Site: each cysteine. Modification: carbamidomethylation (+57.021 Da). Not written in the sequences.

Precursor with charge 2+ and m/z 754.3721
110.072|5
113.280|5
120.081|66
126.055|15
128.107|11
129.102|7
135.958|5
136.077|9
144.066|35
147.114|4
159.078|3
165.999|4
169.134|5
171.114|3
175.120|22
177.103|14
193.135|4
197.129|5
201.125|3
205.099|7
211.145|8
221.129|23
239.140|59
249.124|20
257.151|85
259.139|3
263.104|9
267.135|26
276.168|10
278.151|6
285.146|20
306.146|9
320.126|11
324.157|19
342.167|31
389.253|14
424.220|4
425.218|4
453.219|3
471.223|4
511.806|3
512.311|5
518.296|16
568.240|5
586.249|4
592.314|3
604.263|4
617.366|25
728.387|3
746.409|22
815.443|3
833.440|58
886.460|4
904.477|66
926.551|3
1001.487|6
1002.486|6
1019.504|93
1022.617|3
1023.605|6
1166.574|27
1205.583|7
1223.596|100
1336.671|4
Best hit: (ac)-ELGFDASEVELTR
Match confidence: 60%
Observed mass: 1506.730 Da
Fragment matches: immonium F = 120.081 | a(1) = 144.066 | int AS = 159.078 | int LG = 171.114 | y(1) = 175.120 | int GF-CO = 177.103 | int GF = 205.099 | a(2) = 257.151 | y(2)-NH3 = 259.139 | int FD = 263.104 | b(2)-H2O = 267.135 | y(2) = 276.168 | b(2) = 285.146 | int GFD = 320.126 | b(3)-H2O = 324.157 | b(3) = 342.167 | y(3) = 389.253 | b(4)-H2O = 471.223 | y(4) = 518.296 | b(5)-H2O = 586.249 | b(5) = 604.263 | y(5) = 617.366 | y(6) = 746.409 | y(7) = 833.440 | y(8)-H2O = 886.460 | y(8) = 904.477 | y(9)-H2O = 1001.487 | y(9)-NH3 = 1002.486 | y(9) = 1019.504 | y(10) = 1166.574 | y(11)-H2O = 1205.583 | y(11) = 1223.596 | y(12) = 1336.671

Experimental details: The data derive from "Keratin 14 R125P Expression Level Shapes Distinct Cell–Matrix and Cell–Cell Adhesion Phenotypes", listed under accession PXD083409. Biological source: Homo sapiens. The study asks how the expression level of the dominant keratin 14 R125P mutation, which causes epidermolysis bullosa simplex, reshapes the adhesome and matrisome. Integrin adhesion complexes were isolated from isogenic human keratinocyte lines expressing defined ratios of wild-type and mutant K14 and quantified by label-free spectral-count proteomics. Sample conditions: material: integrin adhesion complexes from keratinocytes; time: 72 h culture; extract: DTBP-crosslinked integrin adhesion complex isolation, in-gel trypsin digestion. Digestion was done with trypsin. These spectra were measured on Q Exactive HF.